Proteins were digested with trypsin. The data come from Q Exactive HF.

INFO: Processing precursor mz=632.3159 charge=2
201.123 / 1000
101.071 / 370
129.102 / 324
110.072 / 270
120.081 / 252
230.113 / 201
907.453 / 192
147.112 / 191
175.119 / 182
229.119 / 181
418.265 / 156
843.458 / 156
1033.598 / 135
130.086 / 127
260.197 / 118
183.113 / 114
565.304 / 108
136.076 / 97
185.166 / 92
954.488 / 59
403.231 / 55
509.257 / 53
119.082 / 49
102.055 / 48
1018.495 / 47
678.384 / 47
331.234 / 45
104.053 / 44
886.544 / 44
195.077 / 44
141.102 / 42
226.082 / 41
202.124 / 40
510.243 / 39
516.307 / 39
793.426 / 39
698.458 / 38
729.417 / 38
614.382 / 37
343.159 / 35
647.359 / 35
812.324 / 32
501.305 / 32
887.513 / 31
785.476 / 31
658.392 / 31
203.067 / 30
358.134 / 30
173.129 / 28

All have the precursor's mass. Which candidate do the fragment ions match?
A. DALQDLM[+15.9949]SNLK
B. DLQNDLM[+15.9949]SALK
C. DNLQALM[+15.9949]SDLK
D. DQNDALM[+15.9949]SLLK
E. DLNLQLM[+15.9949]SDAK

Answer: B

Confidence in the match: 99%
Peak labels:
101.071 Q immonium
104.053 M immonium
129.102 y1-H2O
130.086 y1-NH3
147.112 y1
201.123 a2
229.119 b2
260.197 y2
331.234 y3
343.159 internal-NDL
358.134 internal-QND
418.265 y4
501.305 y5-CH4SO
509.257 y9-H2O²⁺
565.304 y5
678.384 y6
729.417 y7-CH4SO
793.426 y7
843.458 y8-CH4SO
907.453 y8
1018.495 y9-NH3